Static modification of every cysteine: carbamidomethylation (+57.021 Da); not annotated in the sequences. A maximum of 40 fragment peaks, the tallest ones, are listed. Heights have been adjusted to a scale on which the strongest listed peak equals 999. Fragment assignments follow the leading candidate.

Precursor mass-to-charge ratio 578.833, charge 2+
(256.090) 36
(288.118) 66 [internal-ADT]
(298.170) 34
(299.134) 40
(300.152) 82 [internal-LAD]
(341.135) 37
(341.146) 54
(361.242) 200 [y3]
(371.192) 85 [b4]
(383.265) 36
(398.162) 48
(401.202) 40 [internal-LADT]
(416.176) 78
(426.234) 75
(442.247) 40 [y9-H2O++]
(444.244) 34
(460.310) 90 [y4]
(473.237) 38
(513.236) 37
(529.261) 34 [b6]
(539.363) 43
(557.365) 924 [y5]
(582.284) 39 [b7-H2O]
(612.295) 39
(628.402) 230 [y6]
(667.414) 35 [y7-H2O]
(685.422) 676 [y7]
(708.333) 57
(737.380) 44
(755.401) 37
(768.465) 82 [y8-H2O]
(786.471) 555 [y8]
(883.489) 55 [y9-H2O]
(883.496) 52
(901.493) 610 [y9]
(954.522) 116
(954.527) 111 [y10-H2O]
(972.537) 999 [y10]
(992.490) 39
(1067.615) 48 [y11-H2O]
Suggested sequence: ALADTGAPVTLK - 99%
PTMs: none
Calculated mass: 1155.6499 Da
Explained intensity: 84%
Cleavages seen: 8 of 11
Protein match: NADPH--hemoprotein reductase (CCNA_03159, A0A0H3CBK6)
Protein positions: 78-89
Residues the ladder does not order: A1-L2, T10-K12

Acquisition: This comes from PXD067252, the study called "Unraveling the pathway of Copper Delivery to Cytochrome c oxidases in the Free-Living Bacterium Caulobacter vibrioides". In terms of species, the sample is from Caulobacter vibrioides NA1000. Sample conditions: strain: NA1000; material: whole cells. Proteolytic enzyme: trypsin. Analysis was carried out on timsTOF Pro.